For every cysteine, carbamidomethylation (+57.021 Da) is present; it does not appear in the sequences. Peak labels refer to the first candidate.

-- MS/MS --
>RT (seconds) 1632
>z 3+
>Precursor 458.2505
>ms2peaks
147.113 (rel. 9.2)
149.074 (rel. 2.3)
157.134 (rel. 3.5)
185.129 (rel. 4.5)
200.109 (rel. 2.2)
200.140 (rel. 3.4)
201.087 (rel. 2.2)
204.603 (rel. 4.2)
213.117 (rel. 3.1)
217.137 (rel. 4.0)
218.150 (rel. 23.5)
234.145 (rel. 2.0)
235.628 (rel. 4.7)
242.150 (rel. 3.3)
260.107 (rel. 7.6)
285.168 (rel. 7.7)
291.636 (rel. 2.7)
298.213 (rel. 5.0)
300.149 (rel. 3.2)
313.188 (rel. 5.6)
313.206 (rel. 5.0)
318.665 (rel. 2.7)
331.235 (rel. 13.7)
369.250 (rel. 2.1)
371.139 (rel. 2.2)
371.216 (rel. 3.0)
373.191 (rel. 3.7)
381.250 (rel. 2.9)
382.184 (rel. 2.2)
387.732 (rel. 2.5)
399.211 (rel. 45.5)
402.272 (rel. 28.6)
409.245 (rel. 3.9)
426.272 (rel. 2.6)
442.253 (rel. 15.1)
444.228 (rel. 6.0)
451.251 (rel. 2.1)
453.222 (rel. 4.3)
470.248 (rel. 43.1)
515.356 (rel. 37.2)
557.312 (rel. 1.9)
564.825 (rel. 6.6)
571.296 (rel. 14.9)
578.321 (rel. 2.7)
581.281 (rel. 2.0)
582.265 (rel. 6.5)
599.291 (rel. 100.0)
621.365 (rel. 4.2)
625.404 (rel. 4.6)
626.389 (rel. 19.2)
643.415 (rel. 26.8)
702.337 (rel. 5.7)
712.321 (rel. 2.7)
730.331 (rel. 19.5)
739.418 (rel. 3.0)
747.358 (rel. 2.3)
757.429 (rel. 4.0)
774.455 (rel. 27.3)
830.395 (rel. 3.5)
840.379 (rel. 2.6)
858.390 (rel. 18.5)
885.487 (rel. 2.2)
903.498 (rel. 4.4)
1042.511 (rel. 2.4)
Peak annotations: y1 +K = 147.113 | y2 +A = 218.150 | y3 +I = 331.235 | y4 +A = 402.272 | y5 +L = 515.356 | y6 +Q = 643.415 | y7 +M = 774.455 | y7++ = 387.732 | y8 +E = 903.498 | b2 +RQ = 285.168 | b3 +N = 399.211 | b3++ = 200.109 | b4 +A = 470.248 | b4++ = 235.628 | b5 +E = 599.291 | b5++ = 300.149 | b6 +M = 730.331 | b7 +Q = 858.390 | b9 +LA = 1042.511 | y2-H2O = 200.140 | y6-NH3 = 626.389 | y7-NH3 = 757.429 | y8-H2O = 885.487 | b3-NH3 = 382.184 | b4-NH3 = 453.222 | b5-H2O = 581.281 | b5-NH3 = 582.265 | b5-NH3++ = 291.636 | b6-H2O = 712.321 | b7-H2O = 840.379 | a3 = 371.216 | a4 = 442.253 | a5 = 571.296 | a6 = 702.337 | a7 = 830.395 | int(LA-CO) = 157.134 | int(LA) = 185.129 | int(AE) = 201.087 | int(QL) = 242.150 | int(MQ) = 260.107 | int(LAI) = 298.213 | int(QLA) = 313.188 | int(LAIA) = 369.250 | int(MQL) = 373.191 | int(QLAI) = 426.272 | int(MQLA) = 444.228
Proposed sequence: RQNAEMQLAIAK
Confidence: 0.99
Modified residues: none | Observed mass: 1371.730 Da | Stretches of unproven order: R1-Q2

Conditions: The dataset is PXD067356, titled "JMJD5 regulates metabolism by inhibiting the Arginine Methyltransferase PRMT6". Species listed for the study: Homo sapiens and Mus musculus. Conditions of this sample: genotype: JMJD5 wild type. The peptides result from digestion with trypsin. For these measurements the instrument was Orbitrap Fusion Lumos and fragmentation was done by HCD.